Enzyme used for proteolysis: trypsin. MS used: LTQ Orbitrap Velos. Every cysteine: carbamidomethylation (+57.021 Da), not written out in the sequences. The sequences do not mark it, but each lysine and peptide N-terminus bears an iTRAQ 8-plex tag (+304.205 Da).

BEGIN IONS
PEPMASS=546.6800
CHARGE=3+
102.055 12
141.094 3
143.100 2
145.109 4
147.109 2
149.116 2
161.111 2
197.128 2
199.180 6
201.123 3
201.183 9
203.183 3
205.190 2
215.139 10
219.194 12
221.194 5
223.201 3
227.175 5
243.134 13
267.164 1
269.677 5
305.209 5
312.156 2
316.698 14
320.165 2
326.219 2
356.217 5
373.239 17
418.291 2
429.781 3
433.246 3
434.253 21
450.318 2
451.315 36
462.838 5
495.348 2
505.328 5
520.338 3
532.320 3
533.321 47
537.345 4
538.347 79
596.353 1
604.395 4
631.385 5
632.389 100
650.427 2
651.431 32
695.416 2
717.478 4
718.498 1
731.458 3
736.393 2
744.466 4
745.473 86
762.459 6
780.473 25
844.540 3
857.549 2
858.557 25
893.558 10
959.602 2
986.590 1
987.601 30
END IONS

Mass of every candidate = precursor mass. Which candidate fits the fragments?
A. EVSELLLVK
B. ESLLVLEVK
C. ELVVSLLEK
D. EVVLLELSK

D
Series b and y, matched ions: 3 for A, 3 for B, 4 for C and 13 for D.

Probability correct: 99%
Annotation: Imm-E 102.055, LL-CO internal 199.180, LS internal 201.123, LE-CO internal 215.139, LL internal 227.175, LE internal 243.134, y2++ 269.677, whole tag 305.209, y3++ 326.219, LLE internal 356.217, b1+ 434.253, y1+ 451.315, a2+ 505.328, y2-H2O+ 520.338, b2+ 533.321, y2+ 538.347, a3+ 604.395, b3+ 632.389, y3+ 651.431, a4+ 717.478, b4+ 745.473, y4-H2O+ 762.459, y4+ 780.473, b5+ 858.557, y5+ 893.558, a6+ 959.602, b6+ 987.601